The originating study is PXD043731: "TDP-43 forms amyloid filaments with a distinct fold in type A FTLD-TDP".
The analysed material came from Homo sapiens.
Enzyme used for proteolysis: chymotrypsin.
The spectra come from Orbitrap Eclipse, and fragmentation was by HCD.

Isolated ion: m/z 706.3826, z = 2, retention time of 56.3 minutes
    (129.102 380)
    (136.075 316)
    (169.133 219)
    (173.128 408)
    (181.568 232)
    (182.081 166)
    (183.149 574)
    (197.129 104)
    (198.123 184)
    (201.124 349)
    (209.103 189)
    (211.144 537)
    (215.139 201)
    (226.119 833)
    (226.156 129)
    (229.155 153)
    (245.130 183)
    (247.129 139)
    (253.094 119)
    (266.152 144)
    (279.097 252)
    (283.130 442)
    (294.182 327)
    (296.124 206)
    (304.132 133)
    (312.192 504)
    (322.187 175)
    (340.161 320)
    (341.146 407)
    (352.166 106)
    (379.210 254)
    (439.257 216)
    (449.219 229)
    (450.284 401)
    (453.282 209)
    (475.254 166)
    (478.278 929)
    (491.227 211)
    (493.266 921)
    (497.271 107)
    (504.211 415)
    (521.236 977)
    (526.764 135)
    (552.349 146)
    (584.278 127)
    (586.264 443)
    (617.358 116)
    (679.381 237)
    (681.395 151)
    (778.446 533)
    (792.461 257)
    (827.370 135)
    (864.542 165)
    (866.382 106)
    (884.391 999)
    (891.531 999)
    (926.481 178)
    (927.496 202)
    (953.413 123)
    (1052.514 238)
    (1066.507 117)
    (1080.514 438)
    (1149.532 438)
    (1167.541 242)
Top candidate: IPKNPELVPQNY, probability 0.99
Formula: C65H102N16O19 | Error: -0.0 ppm | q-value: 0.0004 | From protein: von Willebrand factor A domain-containing protein 8 (VWA8, A3KMH1) | Residues: 69-80 | Taxon: Homo sapiens | Precursor neutral mass: 1410.751 Da | Stretches of unproven order: I1-P2, K3-N4, P5-E6, P9-Q10
What each peak is: 136.075 (imm. Y); 182.081 (y1); 183.149 (a2); 211.144 (b2); 279.097 (y2-NH3); 296.124 (y2); 340.161 (internal PQN); 341.146 (internal NPE); 439.257 (internal PELV); 453.282 (b4); 504.211 (y4-NH3); 521.236 (y4); 679.381 (b6); 792.461 (b7); 891.531 (b8)